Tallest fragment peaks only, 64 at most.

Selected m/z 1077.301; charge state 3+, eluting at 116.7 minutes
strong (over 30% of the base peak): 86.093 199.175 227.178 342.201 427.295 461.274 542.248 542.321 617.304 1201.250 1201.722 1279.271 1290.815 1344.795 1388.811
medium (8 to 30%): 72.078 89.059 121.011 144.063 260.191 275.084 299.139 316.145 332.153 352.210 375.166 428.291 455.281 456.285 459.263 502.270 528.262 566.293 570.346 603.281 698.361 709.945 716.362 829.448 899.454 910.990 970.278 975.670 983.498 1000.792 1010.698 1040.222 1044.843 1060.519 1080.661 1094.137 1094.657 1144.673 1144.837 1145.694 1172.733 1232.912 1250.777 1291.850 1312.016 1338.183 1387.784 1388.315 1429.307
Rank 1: LIDISMGVITPLSEQLTKPLPNALVLVNLK
Probability: 90%
Bonds covered: 11 of 29
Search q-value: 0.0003
Order not fixed by the main ion series: T10-T17, P19-L20, P21-K30
Peak annotations: 342.201: b3, 1279.271: y24^2+, 427.295: a4, 1344.795: y25^2+, 1290.815: y12, 542.321: b5, 227.178: b2, 1388.315: y26^2+, 1144.673: y21^2+, 456.285: y4-17, 829.448: b8, 1080.661: y10, 709.945: y13^2+, 72.078: imm(V), 1250.777: y23^2+, 455.281: b4

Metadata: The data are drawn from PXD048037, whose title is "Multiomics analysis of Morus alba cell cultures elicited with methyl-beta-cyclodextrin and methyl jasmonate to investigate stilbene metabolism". organism=Morus alba. Sample details: material: suspension culture cells; extract: total protein, phenol extraction, tryptic digest; time: 48 h. Digestion enzyme: trypsin. Data were collected with CID fragmentation on 6550 iFunnel Q-TOF LC/MS.